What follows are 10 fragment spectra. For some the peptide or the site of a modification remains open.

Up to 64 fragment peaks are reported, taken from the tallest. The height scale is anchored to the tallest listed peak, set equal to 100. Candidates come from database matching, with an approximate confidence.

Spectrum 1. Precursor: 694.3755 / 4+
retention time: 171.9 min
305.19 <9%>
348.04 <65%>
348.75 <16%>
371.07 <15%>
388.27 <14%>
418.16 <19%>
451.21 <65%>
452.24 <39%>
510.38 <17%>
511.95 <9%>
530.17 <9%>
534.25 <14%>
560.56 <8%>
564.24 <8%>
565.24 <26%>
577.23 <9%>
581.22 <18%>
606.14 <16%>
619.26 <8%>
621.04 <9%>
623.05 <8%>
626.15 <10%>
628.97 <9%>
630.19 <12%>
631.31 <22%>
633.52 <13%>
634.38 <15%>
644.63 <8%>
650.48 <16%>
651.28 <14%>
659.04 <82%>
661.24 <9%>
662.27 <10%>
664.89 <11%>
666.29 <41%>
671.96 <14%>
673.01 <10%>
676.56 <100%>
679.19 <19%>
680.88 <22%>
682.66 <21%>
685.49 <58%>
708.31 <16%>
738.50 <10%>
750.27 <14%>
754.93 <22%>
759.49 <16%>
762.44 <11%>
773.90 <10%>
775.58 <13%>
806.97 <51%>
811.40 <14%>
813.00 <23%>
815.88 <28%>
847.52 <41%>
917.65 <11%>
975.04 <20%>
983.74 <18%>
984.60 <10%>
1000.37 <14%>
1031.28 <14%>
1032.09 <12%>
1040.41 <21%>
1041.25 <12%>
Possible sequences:
1. (tmtpro)-LFLNETQTQEITEDIPM(ox)K(tmtpro)	90%
Theoretical neutral mass: 2773.4705 Da; Precursor error: +0.9 ppm; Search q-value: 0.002; Residues whose order the peaks leave open: L3-Q7, Q9-E10, T12-I15, P16-M17
Peak annotations: y(3)++ = 348.04, y(1) = 451.21, b(2) = 565.24, y(11)++ = 813.00, b(10)++ = 754.93, b(1) = 418.16, y(2)-NH3 = 581.22, b(11)++ = 811.40, y(10)++ = 762.44

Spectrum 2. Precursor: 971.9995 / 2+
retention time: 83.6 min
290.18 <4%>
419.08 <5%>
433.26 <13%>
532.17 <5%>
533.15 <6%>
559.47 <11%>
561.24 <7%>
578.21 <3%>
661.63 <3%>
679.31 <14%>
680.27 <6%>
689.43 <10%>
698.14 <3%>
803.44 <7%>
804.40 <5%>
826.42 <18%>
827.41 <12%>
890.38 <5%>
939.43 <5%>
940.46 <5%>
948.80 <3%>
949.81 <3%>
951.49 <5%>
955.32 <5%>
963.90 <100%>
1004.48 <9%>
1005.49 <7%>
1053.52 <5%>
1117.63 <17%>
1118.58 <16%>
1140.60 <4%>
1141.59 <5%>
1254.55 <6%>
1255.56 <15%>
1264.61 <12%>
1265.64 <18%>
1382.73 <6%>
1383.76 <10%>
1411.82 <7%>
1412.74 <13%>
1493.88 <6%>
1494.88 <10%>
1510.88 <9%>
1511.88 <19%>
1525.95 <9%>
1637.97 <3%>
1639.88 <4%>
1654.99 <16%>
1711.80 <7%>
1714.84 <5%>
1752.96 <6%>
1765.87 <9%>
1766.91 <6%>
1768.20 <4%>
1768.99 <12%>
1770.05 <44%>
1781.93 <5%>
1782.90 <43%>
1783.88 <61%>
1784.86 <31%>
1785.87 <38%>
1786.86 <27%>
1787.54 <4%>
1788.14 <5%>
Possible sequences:
1. (tmtpro)-QQQNSNIFFLEDR	99%
Theoretical neutral mass: 1941.9869 Da; Precursor error: -1.3 ppm; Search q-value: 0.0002; Residues whose order the peaks leave open: none
Peak annotations: parent-NH3++ = 963.90, y(6) = 826.42, b(7) = 1117.63, y(5) = 679.31, b(1) = 433.26, b(12) = 1768.99, b(8) = 1264.61, a(9) = 1383.76, b(3) = 689.43, y(12) = 1510.88, b(6) = 1004.48, b(6) iso1 = 1005.49, b(9) = 1411.82, b(2) = 561.24, b(4) = 803.44, y(10) = 1254.55, y(5) iso1 = 680.27, y(11) = 1382.73, y(4) = 532.17, y(8) = 1053.52, y(3) = 419.08, y(7) = 939.43, b(5) = 890.38, y(9) = 1140.60, y(2) = 290.18

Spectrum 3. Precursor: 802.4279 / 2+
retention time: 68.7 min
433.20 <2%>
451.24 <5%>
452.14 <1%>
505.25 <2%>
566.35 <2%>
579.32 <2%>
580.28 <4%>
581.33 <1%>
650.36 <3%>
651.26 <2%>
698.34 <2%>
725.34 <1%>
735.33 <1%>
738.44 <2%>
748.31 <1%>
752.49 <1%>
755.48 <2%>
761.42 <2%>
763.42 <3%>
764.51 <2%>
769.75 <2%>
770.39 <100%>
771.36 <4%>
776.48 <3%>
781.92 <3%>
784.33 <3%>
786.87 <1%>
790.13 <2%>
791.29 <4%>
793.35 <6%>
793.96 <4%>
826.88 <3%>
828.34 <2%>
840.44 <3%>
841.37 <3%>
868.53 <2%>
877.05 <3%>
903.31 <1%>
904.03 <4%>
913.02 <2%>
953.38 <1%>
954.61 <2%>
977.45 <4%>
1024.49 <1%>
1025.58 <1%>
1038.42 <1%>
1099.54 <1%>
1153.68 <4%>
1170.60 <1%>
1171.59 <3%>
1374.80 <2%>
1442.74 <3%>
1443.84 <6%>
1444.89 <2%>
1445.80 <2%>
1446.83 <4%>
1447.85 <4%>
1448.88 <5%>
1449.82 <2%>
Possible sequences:
1. (tmtpro)-SLGVDM(ox)DDK(tmtpro)	90%
Theoretical neutral mass: 1602.8420 Da; Precursor error: -0.5 ppm; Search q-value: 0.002; Residues whose order the peaks leave open: S1-D5, M6-D8
Peak annotations: parent-H2O++ = 793.35, y(1) = 451.24, b(8) = 1153.68, b(5) = 776.48, y(1)-H2O = 433.20, y(1) iso1 = 452.14

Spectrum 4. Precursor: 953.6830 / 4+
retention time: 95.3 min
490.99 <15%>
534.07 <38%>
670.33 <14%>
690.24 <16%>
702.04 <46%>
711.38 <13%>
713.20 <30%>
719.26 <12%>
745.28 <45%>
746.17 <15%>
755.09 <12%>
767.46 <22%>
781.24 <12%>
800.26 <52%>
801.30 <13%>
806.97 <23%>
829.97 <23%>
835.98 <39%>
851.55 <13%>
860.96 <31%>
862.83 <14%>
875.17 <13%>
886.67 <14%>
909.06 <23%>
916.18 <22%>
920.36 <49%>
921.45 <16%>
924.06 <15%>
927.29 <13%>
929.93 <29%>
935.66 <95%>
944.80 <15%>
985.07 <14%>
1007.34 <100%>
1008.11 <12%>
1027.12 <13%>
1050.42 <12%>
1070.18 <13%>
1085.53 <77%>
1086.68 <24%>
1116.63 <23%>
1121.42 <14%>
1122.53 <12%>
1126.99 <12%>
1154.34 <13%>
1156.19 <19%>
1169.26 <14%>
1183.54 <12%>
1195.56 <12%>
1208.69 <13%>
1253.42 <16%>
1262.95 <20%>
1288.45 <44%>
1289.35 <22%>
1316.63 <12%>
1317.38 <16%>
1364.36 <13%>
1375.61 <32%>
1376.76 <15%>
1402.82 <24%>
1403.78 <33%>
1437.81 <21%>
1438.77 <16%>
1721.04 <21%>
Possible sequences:
1. (tmtpro)-GSTYSPTSPGYSPTSPTYSLTSPAISPDDSDEEN	60%
Peak annotations: y(9) = 1007.34, b(8) = 1085.53, b(5) = 800.26, y(8) = 920.36, b(11)++ = 702.04, y(12) = 1288.45, y(13) = 1375.61, b(4) = 713.20, b(11) = 1402.82, b(8) iso1 = 1086.68, y(12) iso1 = 1289.35, b(26)-H2O++ = 1437.81, b(22)++ = 1262.95, y(6)-H2O = 690.24, y(8) iso1 = 921.45, y(13) iso1 = 1376.76, b(5) iso1 = 801.30

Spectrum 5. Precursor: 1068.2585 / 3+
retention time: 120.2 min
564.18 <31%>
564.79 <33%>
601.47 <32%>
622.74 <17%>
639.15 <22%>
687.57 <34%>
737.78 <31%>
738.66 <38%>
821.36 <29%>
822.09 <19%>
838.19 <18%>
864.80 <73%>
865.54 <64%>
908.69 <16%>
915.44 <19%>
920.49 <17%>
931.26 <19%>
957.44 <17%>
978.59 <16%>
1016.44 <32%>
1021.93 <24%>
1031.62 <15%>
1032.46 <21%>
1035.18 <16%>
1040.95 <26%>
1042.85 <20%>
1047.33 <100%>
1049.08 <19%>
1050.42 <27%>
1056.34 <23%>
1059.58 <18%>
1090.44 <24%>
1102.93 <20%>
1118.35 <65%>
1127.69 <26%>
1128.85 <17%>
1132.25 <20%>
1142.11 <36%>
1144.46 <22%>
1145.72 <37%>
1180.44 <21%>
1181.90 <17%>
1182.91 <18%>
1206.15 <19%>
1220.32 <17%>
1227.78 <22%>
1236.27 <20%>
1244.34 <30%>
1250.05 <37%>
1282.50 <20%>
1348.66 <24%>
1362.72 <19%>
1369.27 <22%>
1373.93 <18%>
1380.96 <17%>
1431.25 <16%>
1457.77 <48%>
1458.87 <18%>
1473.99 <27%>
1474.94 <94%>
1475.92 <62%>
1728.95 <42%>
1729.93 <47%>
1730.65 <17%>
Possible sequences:
1. (tmtpro)-EVVEAVTIVETPPM(ox)VVVGIVGYVETPR	90%
Theoretical neutral mass: 3201.7531 Da; Precursor error: +0.2 ppm; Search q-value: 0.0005; Residues whose order the peaks leave open: E1-T7, V9-E10, P12-M14, G18-I19, V23-R27
Peak annotations: b(11) = 1474.94, y(16)++ = 864.80, b(11) iso1 = 1475.92, y(16) iso1 = 1729.93, y(16) = 1728.95, b(8) = 1145.72, b(19)++ = 1142.11, b(10)++ = 687.57, y(5) = 601.47, y(7) = 821.36, b(8)-H2O or y(21)-H2O++ = 1127.69, y(10) = 1090.44, b(7) = 1032.46, y(17)++ = 915.44, b(20)-H2O++ = 1182.91, b(10) = 1373.93, y(8) = 920.49, b(21)++ = 1220.32, b(14)++ = 908.69

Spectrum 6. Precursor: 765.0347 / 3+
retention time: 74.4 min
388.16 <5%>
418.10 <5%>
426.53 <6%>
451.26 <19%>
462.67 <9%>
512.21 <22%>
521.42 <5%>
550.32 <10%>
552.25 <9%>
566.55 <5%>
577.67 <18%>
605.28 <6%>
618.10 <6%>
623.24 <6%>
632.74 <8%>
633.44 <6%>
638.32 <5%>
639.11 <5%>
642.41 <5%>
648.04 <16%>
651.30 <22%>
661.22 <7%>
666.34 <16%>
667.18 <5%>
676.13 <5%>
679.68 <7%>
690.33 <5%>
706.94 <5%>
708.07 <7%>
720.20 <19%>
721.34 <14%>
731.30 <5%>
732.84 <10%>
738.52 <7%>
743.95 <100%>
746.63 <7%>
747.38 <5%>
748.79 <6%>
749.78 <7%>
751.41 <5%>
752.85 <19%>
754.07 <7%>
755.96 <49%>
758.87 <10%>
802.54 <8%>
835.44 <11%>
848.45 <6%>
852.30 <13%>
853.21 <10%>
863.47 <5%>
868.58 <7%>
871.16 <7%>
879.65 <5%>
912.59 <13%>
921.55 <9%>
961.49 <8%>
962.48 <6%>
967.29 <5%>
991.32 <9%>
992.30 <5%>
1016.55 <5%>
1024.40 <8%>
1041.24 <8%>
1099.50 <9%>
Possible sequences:
1. (tmtpro)-GTQTYSVLDGDPSENYSR	90%
Theoretical neutral mass: 2292.0831 Da; Precursor error: -0.4 ppm; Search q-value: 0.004; Residues whose order the peaks leave open: G1-Y5, S6-D9, P12-Y16, S17-R18
Peak annotations: y(5)-NH3 = 651.30, y(13)++ = 720.20, y(7) = 852.30, y(7)-NH3 = 835.44, y(9) = 1024.40, b(16)++ = 1016.55, y(8) = 967.29

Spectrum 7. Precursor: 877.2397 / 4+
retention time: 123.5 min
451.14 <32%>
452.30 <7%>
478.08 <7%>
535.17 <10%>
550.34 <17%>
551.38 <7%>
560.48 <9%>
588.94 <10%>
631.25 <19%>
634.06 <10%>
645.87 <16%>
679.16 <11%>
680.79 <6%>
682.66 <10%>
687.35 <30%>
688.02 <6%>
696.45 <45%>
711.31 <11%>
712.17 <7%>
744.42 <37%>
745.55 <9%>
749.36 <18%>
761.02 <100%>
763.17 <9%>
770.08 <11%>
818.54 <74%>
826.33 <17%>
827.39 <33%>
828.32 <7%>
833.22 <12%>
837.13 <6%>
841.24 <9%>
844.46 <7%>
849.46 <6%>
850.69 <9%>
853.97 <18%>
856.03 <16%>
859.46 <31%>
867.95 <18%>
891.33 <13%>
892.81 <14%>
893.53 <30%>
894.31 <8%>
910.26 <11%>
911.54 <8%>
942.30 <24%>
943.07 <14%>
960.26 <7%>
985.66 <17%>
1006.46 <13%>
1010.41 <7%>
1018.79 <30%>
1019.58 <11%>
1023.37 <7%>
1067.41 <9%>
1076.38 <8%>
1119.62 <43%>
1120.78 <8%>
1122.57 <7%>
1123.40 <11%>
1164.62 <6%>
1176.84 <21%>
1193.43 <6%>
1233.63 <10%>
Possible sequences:
1. (tmtpro)-NVLIFDLGGGTFDVSILTIDDGIFEVK(tmtpro)	90%
Theoretical neutral mass: 3504.9253 Da; Precursor error: +1.3 ppm; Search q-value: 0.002; Residues whose order the peaks leave open: N1-L3, G10-T11, F12-D13, V14-I23
Peak annotations: b(13)-H2O++ = 818.54, b(11)++ = 696.45, b(7) = 1119.62, b(4) = 744.42, b(13)++ = 827.39, y(1) = 451.14, b(3) = 631.25, b(14)-H2O++ = 867.95, y(2) = 550.34, y(4) = 826.33, b(6) = 1006.46, b(5) = 891.33, y(3) = 679.16, b(9) = 1233.63, b(4) iso1 = 745.55, b(15)-H2O++ = 911.54, b(7) iso1 = 1120.78, y(1) iso1 = 452.30, y(2) iso1 = 551.38

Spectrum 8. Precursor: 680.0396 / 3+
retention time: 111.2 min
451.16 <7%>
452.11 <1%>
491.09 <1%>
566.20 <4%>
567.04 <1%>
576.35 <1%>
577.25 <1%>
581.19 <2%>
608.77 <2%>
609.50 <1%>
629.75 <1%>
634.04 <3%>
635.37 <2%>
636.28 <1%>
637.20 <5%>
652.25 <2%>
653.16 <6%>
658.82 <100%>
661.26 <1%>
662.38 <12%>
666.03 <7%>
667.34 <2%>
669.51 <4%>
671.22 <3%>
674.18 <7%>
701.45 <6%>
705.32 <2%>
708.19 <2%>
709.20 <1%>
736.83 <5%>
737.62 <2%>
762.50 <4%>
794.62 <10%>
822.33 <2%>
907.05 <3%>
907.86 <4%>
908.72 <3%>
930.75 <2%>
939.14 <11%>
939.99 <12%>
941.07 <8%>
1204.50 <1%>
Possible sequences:
1. (tmtpro)-RYNIM(ox)AFNAADK(tmtpro)	90%
Theoretical neutral mass: 2037.0963 Da; Precursor error: +0.3 ppm; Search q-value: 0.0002; Residues whose order the peaks leave open: R1-F7
Peak annotations: b(11)++ = 794.62, parent-H2O+++ = 674.18, y(1) = 451.16, b(8)++ = 666.03, b(9)++ = 701.45, y(3) = 637.20, b(10)++ = 736.83, y(2) = 566.20, b(7)++ = 608.77, y(2) iso1 = 567.04, y(1) iso1 = 452.11

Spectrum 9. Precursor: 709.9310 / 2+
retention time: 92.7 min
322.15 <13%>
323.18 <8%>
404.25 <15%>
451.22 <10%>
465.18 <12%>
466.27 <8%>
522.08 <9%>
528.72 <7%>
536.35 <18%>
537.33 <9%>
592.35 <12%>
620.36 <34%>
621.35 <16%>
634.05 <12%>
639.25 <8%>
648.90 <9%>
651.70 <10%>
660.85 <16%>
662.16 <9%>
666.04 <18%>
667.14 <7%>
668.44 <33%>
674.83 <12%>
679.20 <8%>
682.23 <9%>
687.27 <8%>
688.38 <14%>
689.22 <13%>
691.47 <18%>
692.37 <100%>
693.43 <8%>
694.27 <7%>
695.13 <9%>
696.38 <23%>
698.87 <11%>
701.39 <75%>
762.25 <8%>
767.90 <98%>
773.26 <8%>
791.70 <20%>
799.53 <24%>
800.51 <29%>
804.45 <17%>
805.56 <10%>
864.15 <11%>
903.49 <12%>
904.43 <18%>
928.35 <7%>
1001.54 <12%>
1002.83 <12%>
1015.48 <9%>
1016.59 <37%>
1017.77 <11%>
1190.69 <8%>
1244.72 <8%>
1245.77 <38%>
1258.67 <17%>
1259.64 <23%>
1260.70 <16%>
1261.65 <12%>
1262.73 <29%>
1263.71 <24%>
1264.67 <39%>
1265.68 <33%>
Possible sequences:
1. (tmtpro)-VTDAIVLLDR	80%
Peak annotations: parent-H2O++ = 701.39, b(7) = 1016.59, b(3) = 620.36, y(7) = 799.53, b(4) = 691.47, b(5) = 804.45, b(3) iso1 = 621.35, b(1) = 404.25, a(3) = 592.35, b(6) = 903.49, b(7) iso1 = 1017.77, b(5) iso1 = 805.56, y(9) = 1015.48, b(9) = 1244.72

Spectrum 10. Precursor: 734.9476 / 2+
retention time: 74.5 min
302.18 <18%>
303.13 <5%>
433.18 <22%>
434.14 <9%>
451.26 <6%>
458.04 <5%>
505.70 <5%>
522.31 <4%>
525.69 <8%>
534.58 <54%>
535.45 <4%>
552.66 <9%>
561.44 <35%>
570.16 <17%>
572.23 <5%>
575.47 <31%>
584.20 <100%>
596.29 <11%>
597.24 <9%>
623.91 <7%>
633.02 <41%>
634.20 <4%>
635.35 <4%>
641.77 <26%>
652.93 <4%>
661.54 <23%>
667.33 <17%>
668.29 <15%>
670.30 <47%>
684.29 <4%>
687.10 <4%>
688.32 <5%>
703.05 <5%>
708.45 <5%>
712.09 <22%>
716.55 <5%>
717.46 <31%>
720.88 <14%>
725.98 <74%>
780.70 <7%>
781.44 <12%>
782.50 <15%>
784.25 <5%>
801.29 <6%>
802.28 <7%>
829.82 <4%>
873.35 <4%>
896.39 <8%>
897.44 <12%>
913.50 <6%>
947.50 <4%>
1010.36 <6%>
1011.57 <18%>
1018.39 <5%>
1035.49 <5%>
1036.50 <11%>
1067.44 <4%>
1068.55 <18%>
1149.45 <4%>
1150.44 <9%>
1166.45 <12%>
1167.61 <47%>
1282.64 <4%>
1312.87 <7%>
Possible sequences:
1. (tmtpro)-EAESLIAK(tmtpro)	75%
Peak annotations: parent-H2O++ = 725.98, y(1)-H2O = 433.18, y(1) = 451.26, y(7) = 1035.49, y(2) = 522.31

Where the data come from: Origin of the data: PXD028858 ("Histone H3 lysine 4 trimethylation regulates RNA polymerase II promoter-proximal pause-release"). Sample source (organism): Mus musculus. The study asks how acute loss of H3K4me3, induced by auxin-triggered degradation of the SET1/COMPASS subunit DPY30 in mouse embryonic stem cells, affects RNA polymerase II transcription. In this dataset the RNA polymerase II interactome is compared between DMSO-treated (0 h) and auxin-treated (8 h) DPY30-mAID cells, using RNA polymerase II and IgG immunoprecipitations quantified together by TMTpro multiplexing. Experimental condition: strain: E14 embryonic stem cells, DPY30-mAID; material: cells; extract: immunoprecipitate; mixed conditions: vehicle (DMSO) 0 h and auxin 8 h; anti-RNA polymerase II and IgG control pull-downs. Protease used: trypsin. Fragmentation by CID; spectra measured on Orbitrap Fusion Lumos. Fragment masses are of low resolution, good to about 0.5 m/z.